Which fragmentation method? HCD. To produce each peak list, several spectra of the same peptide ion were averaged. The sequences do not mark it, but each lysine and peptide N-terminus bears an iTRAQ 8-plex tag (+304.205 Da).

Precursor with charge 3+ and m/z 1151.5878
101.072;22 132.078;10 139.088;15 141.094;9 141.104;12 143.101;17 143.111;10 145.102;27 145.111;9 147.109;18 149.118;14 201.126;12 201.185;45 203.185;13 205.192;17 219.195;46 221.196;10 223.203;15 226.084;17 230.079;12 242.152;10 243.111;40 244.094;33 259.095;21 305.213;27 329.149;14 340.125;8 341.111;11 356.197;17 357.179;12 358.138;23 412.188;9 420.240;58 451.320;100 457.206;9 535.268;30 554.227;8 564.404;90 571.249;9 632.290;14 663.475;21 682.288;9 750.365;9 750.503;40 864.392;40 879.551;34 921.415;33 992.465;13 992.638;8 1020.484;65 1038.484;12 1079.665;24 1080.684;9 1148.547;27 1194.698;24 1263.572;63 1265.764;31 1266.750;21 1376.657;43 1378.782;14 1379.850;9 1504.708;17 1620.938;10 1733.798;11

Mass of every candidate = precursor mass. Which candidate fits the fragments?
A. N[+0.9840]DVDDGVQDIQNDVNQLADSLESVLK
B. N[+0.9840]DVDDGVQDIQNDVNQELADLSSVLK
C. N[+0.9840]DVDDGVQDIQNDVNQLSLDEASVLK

(A)
The b and y ions that match come to 19 for A, 16 for B and 17 for C.

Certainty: confident
What each peak is:
- 101.07: imm(Q)
- 201.13: SL internal
- 230.08: ND internal
- 242.15: IQ internal
- 243.11: QN internal
- 244.09: QD internal
- 305.21: whole tag
- 329.15: NDV internal
- 356.20: IQN internal
- 357.18: QDI internal
- 358.14: QND internal
- 420.24: b1
- 451.32: y1
- 457.21: QNDV internal
- 535.27: b2
- 564.40: y2
- 663.48: y3
- 750.50: y4
- 864.39: b5
- 879.55: y5
- 921.42: b6
- 992.64: y6
- 1020.48: b7
- 1079.67: y7
- 1080.68: y7 isotope
- 1148.55: b8
- 1194.70: y8
- 1263.57: b9
- 1376.66: b10
- 1504.71: b11
- 1620.94: y12
- 1733.80: b13